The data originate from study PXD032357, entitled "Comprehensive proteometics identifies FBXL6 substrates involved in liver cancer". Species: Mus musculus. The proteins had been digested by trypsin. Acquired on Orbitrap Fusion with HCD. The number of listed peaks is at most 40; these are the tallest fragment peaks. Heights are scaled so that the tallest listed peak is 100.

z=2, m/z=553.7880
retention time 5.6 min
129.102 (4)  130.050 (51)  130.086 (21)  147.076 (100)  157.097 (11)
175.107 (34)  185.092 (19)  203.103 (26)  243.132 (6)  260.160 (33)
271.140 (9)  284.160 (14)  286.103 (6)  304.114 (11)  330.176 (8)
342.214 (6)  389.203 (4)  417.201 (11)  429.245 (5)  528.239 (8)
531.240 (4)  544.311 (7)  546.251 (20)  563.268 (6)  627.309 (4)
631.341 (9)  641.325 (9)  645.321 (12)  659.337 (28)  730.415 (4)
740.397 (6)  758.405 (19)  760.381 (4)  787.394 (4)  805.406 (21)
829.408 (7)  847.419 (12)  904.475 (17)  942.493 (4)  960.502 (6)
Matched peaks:
y1 147.076
y2 260.160
y3 389.203
y5 563.268
y6 805.406
y7 904.475
b2 203.103
b4 544.311
b5 631.341
b7 847.419
b8 960.502
y1-NH3 130.050
y2-NH3 243.132
y6-H2O 787.394
b2-H2O 185.092
b3-H2O 284.160
b7-H2O 829.408
b8-H2O 942.493
a2 175.107
internal-SSE-H2O 286.103
internal-SSE 304.114
internal-K[+114.0429]S 330.176
internal-VK[+114.0429] 342.214
internal-SSEL 417.201
internal-VK[+114.0429]S 429.245
internal-K[+114.0429]SSE 546.251
First choice: TTVK[+114.0429]SSELQ
Match confidence: 99%
Close rivals: none found
PTMs: a diglycine remnant of ubiquitin on K4; Formula: C45H79N13O19; Monoisotopic mass: 1105.5615 Da; Error: -0.1 ppm; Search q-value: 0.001; From protein: Solute carrier organic anion transporter family member 2B1 (Slco2b1, Q8BXB6); Precursor neutral mass: 1105.561 Da; Order not shown by the fragments: none